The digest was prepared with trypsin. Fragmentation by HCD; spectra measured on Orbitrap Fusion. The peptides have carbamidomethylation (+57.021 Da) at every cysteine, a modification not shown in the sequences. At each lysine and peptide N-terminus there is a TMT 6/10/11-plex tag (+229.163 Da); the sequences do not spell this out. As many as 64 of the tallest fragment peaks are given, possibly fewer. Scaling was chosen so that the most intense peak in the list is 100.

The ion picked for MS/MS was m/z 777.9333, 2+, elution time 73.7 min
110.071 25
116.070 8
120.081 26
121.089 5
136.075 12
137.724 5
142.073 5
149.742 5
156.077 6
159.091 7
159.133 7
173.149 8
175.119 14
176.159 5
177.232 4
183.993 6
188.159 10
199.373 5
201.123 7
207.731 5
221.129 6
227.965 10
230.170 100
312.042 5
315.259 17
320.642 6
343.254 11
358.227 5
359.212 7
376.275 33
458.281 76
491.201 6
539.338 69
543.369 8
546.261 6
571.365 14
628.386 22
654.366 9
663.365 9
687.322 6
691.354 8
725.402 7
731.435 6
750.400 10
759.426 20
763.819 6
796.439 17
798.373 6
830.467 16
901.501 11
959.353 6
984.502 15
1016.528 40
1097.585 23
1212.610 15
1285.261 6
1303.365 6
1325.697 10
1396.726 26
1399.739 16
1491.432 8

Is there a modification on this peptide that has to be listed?
None.

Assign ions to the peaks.
imm Y = 136.075 | cleaved tag = 230.170 | a(1) = 315.259 | b(1) = 343.254 | y(1) = 376.275 | b(2) = 458.281 | y(2) = 539.338 | a(3) = 543.369 | b(3) = 571.365 | b(4) = 628.386 | y(3) = 654.366 | y(4) = 725.402 | a(5) = 731.435 | b(5) = 759.426 | y(5) = 796.439 | b(6) = 830.467 | b(7) = 901.501 | y(7) = 984.502 | b(8) = 1016.528 | y(8) = 1097.585 | y(9) = 1212.610

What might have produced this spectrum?
LDLGMAADYK, very high

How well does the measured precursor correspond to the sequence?
m/z calculated: 777.9337. Resulting error: -0.6 ppm.

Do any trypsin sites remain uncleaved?
Missed cleavages: none.

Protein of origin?
Myosin-VIIa (ck, Q9V3Z6), residues 268 to 277.

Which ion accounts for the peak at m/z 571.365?
At m/z 571.365: b(3), corresponding to the first 3 residues (LDL), charge 1+.